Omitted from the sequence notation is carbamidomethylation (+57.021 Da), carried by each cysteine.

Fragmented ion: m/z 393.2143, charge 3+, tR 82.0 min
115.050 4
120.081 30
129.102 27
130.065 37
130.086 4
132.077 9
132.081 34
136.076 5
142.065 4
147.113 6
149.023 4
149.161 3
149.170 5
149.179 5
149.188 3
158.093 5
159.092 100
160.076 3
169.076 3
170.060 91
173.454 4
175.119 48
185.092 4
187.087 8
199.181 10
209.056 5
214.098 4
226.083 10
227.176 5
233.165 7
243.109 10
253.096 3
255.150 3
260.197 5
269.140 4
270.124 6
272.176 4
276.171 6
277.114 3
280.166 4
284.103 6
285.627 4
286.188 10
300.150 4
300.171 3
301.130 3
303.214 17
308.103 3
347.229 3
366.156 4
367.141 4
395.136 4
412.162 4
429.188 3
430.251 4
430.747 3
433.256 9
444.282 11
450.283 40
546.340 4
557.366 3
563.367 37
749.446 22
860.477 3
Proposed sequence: WNQWLFKR
Certainty: 99%
Runners-up: none close
Mods: none; Chemical formula: C58H80N16O11; Theoretical neutral mass: 1176.6192 Da; Precursor mass error: +1.5 ppm; Cleavages seen: 6 of 7; From protein: Leucine--tRNA ligase (leuS, Q8RIQ3); Species: Fusobacterium nucleatum; Neutral mass: 1176.621 Da; Order not fixed by the main ion series: W1-N2
Peak annotations: 120.081: imm. F, 158.093: y1-NH3, 159.092: imm. W, 175.119: y1, 243.109: internal NQ, 272.176: internal WL-CO, 276.171: internal FK, 284.103: b2-NH3, 286.188: y2-NH3, 300.171: internal WL, 301.130: b2, 303.214: y2, 412.162: b3-NH3, 429.188: b3, 430.747: y6-NH3(2+), 433.256: y3-NH3, 450.283: y3, 546.340: y4-NH3, 563.367: y4, 749.446: y5, 860.477: y6-NH3

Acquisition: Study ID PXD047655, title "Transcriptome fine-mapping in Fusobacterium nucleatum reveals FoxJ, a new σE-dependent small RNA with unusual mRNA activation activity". The sample was sourced from Fusobacterium nucleatum subsp. nucleatum ATCC 23726. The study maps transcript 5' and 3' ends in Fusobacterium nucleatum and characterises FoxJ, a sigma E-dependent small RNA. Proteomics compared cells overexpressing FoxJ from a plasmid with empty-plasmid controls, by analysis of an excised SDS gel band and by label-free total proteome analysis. Sample conditions: strain: ATCC 23726; material: cells; genome: NZ_CP028109.1. For digestion, trypsin was used. Precursors were fragmented using HCD; instrument: Orbitrap Fusion.